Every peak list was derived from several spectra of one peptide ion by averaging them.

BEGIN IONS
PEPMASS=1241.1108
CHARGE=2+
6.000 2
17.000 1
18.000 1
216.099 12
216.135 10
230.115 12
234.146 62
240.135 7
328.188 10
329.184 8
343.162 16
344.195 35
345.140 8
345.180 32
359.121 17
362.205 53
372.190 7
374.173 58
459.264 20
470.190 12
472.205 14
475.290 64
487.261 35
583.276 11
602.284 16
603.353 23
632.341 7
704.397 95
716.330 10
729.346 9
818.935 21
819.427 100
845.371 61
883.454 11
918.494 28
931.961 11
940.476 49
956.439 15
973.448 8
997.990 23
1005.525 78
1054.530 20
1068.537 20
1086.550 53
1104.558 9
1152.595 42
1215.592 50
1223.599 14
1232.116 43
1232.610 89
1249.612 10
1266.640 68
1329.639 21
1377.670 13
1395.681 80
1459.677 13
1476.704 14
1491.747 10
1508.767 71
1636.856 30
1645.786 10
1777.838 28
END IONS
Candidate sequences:
1. Q[-17.0265]YVIDNEKLENFSVDTQLQSK (confidence 0.99)
Formula: C109H169N27O39 | Monoisotopic mass: 2480.2071 Da | Order taken from the database: Q1-V3, S20-K21
Fragment matches: internal-QS (216.099), y2-18 (216.135), internal-TQ (230.115), y2 (234.146), internal-VID (328.188), internal-LQS (329.184), internal-IDN (343.162), y3-18 (344.195), internal-DTQ (345.140), y3-17 (345.180), internal-DNE (359.121), y3 (362.205), internal-NEK (372.190), b3 (374.173), a4 (459.264), internal-IDNE (472.205), y4 (475.290), b4 (487.261), b5 (602.284), y5 (603.353), y6 (704.397), b6 (716.330), y14^2 (818.935), y7 (819.427), b7 (845.371), y15^2 (883.454), y8 (918.494), y16-17^2 (931.961), y16^2 (940.476), b8-17 (956.439), y17^2 (997.990), y9 (1005.525), y18^2 (1054.530), b9-18 (1068.537), b9 (1086.550), y10 (1152.595), b10 (1215.592), precursor-18^2 (1232.116), precursor-17^2 (1232.610), y11-17 (1249.612), y11 (1266.640), b11 (1329.639), y12-18 (1377.670), y12 (1395.681), b12-17 (1459.677), b12 (1476.704), y13-17 (1491.747), y13 (1508.767), y14 (1636.856), b14-17 (1645.786), b15 (1777.838)

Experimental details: Species: Escherichia coli. The fragmentation method was HCD.